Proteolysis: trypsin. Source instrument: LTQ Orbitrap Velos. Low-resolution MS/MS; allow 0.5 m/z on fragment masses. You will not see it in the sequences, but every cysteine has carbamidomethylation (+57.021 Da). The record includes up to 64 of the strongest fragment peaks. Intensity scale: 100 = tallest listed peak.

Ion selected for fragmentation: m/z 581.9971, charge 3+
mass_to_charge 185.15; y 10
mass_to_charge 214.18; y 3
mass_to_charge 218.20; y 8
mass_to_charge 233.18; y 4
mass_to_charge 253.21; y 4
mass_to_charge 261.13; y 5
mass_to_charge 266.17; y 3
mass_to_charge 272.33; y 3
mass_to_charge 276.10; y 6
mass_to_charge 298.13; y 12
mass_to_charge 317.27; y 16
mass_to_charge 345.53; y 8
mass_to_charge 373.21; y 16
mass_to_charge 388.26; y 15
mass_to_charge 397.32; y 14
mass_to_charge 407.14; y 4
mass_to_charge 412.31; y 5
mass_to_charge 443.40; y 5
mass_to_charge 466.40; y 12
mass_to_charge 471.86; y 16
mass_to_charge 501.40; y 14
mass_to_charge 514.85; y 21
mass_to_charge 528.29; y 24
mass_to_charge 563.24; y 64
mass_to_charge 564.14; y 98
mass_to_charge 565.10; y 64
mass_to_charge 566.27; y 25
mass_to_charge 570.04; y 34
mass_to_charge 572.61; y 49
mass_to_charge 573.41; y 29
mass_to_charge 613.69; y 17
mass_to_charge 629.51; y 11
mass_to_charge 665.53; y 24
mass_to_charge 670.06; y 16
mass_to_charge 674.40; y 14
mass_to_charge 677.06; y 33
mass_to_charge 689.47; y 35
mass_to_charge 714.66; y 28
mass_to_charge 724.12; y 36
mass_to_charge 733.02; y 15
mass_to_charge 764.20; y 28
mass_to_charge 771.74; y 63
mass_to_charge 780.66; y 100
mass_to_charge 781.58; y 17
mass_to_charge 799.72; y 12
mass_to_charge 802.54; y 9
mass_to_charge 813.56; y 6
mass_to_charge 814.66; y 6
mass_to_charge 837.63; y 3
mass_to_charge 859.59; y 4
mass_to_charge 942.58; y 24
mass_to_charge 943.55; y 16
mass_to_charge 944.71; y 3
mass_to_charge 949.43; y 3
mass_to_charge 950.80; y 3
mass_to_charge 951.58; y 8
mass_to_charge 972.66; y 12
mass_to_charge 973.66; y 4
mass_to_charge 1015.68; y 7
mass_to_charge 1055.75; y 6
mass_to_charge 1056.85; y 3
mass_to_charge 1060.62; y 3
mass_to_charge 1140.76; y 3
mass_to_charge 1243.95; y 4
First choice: no reliable match